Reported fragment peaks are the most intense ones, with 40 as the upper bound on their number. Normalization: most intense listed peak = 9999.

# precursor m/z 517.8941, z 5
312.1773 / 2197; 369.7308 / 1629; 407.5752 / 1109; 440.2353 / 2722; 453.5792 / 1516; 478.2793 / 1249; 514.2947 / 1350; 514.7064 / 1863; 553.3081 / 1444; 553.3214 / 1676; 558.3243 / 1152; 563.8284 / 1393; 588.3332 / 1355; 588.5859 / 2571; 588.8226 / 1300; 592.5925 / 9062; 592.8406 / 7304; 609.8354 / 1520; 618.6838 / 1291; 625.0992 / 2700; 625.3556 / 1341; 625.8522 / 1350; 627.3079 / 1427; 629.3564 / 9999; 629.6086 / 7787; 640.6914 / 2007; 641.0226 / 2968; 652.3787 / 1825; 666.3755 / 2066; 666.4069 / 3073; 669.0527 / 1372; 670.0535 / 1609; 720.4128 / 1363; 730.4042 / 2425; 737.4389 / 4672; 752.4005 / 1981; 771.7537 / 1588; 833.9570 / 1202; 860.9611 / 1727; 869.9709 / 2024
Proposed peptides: {"AFGRLSTSIRELQNFKALLQHR": 0.90}
Modified residues: none
Backbone bonds with an ion: 9 of 21
Taxon: Mus musculus
Precursor neutral mass: 2584.434 Da
Stretches of unproven order: A1-E11, N14-F15, H21-R22
Matched peaks: 312.1773 = y_2, 440.2353 = y_3, 514.2947 = parent-H2O 5+, 553.3214 = y_4, 563.8284 = y_9 2+, 609.8354 = b_11 2+, 640.6914 = b_17 3+, 641.0226 = b_17 3+ 13C, 666.3755 = b_12 2+, 666.4069 = y_5, 720.4128 = y_6-NH3, 730.4042 = b_13 2+, 737.4389 = y_6, 860.9611 = b_15 2+

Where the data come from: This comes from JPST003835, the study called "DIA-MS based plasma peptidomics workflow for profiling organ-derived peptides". The analysed material came from Mus musculus. Sample conditions: material: liver; extract: endogenous peptide extract. The workflow contained no protease digestion step. Note that the instrument was timsTOF HT.